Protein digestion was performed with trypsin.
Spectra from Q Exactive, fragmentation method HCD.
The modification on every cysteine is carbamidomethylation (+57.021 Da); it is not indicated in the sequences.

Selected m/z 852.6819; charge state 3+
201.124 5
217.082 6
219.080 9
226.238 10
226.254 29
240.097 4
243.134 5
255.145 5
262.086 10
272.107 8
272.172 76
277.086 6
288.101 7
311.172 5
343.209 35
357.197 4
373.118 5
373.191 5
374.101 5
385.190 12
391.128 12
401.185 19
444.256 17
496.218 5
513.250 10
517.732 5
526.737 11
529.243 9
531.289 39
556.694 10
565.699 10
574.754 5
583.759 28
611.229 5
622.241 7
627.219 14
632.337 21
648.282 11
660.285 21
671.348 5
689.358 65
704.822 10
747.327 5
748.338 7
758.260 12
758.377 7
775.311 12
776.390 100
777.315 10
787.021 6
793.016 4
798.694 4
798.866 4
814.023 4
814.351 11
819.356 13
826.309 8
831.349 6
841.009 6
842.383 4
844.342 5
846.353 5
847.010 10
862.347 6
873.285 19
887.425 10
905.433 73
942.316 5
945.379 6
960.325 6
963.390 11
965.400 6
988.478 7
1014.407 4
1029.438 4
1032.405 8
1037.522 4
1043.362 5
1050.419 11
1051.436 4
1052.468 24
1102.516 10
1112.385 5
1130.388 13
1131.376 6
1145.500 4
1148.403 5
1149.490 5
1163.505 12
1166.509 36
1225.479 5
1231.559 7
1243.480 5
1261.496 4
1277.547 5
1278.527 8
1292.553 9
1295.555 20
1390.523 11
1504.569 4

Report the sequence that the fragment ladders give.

Taking the precursor at m/z 852.6819 with its charge of 3+, we get a neutral mass of 2555.024 Da.

Here is the y series, read from the C-terminus and starting from water plus a proton (19.018):
y2 272.172: +253.154 = a gap consistent with P + R
y3 343.209: +71.037 = A
y4 444.256: +101.047 = T
y5 531.289: +87.033 = S
y6 632.337: +101.048 = T
y7 689.358: +57.021 = G
y8 776.390: +87.032 = S
y9 905.433: +129.043 = E
y10 1052.468: +147.035 = M(+15.99)
y11 1166.509: +114.041 = N
y12 1295.555: +129.046 = E
Intact peptide (MH+) less the final y ion: 1260.48 = a gap (residues unknown)

b series, N-terminal end first, starting from the mass of a proton (1.007):
b2 219.080: +218.073 = a gap consistent with A + M(+15.99), or M + S
b ion 627.219: +408.139 = a gap (residues unknown)
b ion 758.260: +131.041 = M
b ion 873.285: +115.025 = D
b ion 960.325: +87.040 = S
b ion 1148.403: +188.078 = a gap consistent with G + M, or S + T
b ion 1390.523: +242.120 = a gap consistent with E + L/I, or K + N, or N + Q
b ion 1504.569: +114.046 = N

b 1148.403 plus y 1295.555 differs from the neutral mass plus two protons by 113.08 = L/I

Combined: {218.073}{408.139}MDS{188.078}LENM(ox)ESGTSTA{253.154}. These steps give only the mass of each gap. L = Leu or Ile.

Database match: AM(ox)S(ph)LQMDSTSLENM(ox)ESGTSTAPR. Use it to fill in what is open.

AM(ox) accounts for the 218.073 gap (calc. 218.073).
S(ph)LQ accounts for the 408.139 gap (calc. 408.141).
TS accounts for the 188.078 gap (calc. 188.080).
PR accounts for the 253.154 gap (calc. 253.154).
The whole peptide comes to 2555.023 Da, against 2555.024 measured.

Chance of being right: 0.99
Peak labels: 272.172 = y(2), 343.209 = y(3), 444.256 = y(4), 531.289 = y(5), 632.337 = y(6), 689.358 = y(7), 776.390 = y(8), 905.433 = y(9), 1052.468 = y(10), 526.737 = y(10)²⁺, 1166.509 = y(11), 583.759 = y(11)²⁺, 1295.555 = y(12), 648.282 = y(12)²⁺, 704.822 = y(13)²⁺, 748.338 = y(14)²⁺, 798.866 = y(15)²⁺, 842.383 = y(16)²⁺, 1029.438 = y(19)²⁺, 219.080 = b(2), 627.219 = b(5), 758.260 = b(6), 873.285 = b(7), 960.325 = b(8), 1148.403 = b(10), 1390.523 = b(12), 1504.569 = b(13), 255.145 = y(2)-NH3, 671.348 = y(7)-H2O, 758.377 = y(8)-H2O, 887.425 = y(9)-H2O, 517.732 = y(10)-H2O²⁺, 1102.516 = y(11)-CH4SO, 1149.490 = y(11)-NH3, 574.754 = y(11)-H2O²⁺, 1231.559 = y(12)-CH4SO, 1277.547 = y(12)-H2O, 1278.527 = y(12)-NH3, 288.101 = b(3)-H3PO4, 401.185 = b(4)-H3PO4, 529.243 = b(5)-H3PO4, 660.285 = b(6)-H3PO4, 775.311 = b(7)-H3PO4, 862.347 = b(8)-H3PO4, 942.316 = b(8)-H2O, 963.390 = b(9)-H3PO4, 1043.362 = b(9)-H2O, 1050.419 = b(10)-H3PO4, 1130.388 = b(10)-H2O, 1131.376 = b(10)-NH3, 1163.505 = b(11)-H3PO4, 1243.480 = b(11)-H2O, 1292.553 = b(12)-H3PO4, 831.349 = p-CH4SO³⁺, 847.010 = p-NH3³⁺, 201.124 = int(SL), 217.082 = int(ES), 243.134 = int(LE), 262.086 = int(NM(ox)), 277.086 = int(M(ox)E), 373.118 = int(ENM(ox)-H2O), 373.191 = int(LQM), 391.128 = int(ENM(ox))